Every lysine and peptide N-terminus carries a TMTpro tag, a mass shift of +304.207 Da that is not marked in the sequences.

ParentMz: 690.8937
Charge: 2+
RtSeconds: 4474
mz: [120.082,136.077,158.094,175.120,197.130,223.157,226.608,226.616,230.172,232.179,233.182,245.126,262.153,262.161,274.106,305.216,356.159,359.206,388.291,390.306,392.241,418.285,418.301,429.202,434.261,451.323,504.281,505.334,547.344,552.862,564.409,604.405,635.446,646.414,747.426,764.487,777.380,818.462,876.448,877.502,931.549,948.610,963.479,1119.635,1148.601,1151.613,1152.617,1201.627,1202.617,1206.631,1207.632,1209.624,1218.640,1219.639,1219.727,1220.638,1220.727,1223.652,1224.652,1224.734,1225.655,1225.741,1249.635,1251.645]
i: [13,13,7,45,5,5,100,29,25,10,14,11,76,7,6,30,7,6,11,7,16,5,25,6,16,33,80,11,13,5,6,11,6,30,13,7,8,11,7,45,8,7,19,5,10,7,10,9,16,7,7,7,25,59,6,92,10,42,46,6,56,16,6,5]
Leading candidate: LSVSADLESR
Certainty: high
Modified residues: only the fixed ones | Molecular formula: C52[13C]7H102N14[15N]2O21 | Matched intensity: 32% | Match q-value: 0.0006 | From protein: ATP-binding cassette sub-family F member 3 (Abcf3, Q8K268) | Protein positions: 511-520 | Organism: Mus musculus | Neutral mass: 1379.773 Da
Marked peaks:
y1-NH3: 158.094
y1: 175.120
y2-NH3: 245.126
y2: 262.153
internal-SAD: 274.106
tag ion: 305.216
a1: 390.306
b1: 418.301
internal-ADLE: 429.202
y4: 504.281
b2: 505.334
b3: 604.405
y7: 777.380
y8: 876.448
b6: 877.502
y9: 963.479
b8: 1119.635

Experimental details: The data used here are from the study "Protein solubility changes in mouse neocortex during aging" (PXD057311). The sample was sourced from Mus musculus. Conditions of this sample: run type: fraction series; material: neocortex; fraction: basic pH fraction 64. Proteins were proteolysed with trypsin. The peptide ions were fragmented by HCD; the mass spectrometer was Orbitrap Exploris 480.